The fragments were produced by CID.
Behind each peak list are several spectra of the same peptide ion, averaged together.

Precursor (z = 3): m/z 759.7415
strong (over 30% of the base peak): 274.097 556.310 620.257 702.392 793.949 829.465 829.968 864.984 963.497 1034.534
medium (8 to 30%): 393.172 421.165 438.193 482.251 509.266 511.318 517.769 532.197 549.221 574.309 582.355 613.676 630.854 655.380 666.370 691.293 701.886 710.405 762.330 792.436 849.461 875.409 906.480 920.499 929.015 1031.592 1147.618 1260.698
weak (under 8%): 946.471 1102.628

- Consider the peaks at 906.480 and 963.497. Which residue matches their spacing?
  A residue mass of 57.021, that of glycine (G), matches the observed gap of 57.017.

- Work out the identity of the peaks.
  b3 = 274.097; a4 = 393.172; b4 = 421.165; y11²⁺ = 482.251; y12²⁺ = 517.769; b5-NH3 = 532.197; b5 = 549.221; y6 = 556.310; y13²⁺ = 574.309; b6 = 620.257; y14²⁺ = 630.854; y7 = 655.380; y15²⁺ = 666.370; b7 = 691.293; y16²⁺ = 701.886; y16²⁺ iso1 = 702.392; b8 = 762.330; y8 = 792.436; y18²⁺ = 793.949; y19²⁺ = 829.465; y19²⁺ iso1 = 829.968; y9 = 849.461; y20²⁺ = 864.984; b9 = 875.409; y10 = 906.480; y21-NH3²⁺ = 920.499; y21²⁺ = 929.015; y11 = 963.497; y12 = 1034.534; y13 = 1147.618; y14 = 1260.698

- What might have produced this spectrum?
  SDAFQAAALAALLAGGGHVPGLGGR
Reliability: very strong, 99%
Competing matches: none found